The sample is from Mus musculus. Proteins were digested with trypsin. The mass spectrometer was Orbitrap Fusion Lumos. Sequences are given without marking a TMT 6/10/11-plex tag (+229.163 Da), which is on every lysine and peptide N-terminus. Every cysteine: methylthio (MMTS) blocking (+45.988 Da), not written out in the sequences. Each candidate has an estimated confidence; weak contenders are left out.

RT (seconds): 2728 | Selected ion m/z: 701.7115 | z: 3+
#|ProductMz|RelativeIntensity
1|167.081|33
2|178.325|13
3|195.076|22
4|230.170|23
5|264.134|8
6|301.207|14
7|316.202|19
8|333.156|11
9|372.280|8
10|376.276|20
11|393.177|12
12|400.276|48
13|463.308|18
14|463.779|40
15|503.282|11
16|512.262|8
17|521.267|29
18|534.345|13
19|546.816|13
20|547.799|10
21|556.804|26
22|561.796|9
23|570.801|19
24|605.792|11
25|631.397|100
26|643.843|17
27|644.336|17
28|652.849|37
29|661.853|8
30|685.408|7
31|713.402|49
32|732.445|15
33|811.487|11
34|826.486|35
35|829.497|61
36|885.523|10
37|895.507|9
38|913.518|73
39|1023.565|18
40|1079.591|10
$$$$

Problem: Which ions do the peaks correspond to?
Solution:
y1 +K	376.276
y2 +S	463.308
y3 +A	534.345
y4 +P	631.397
y4++	316.202
y5 +T	732.445
y6 +P	829.497
y7++ +P	463.779
b1 +A	301.207
b2 +V	400.276
b5 +PSE	713.402
b6 +I	826.486
b7 +S	913.518
y6-H2O	811.487
y9-H3PO4++	546.816
b7-H2O	895.507
b9-H3PO4	1079.591
a2	372.280
a5	685.408
a7	885.523
cleaved tag	230.170

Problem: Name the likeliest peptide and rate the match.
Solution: AVPSEISPS(ph)PPTPASK, probability 99%

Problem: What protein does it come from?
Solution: Nascent polypeptide-associated complex subunit alpha, muscle-specific form (Naca, P70670), residues 1249 to 1264.

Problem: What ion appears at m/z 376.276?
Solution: The m/z 376.276 peak is y1, meaning the last residue (K), charge 1+.

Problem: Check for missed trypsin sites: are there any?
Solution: No, none.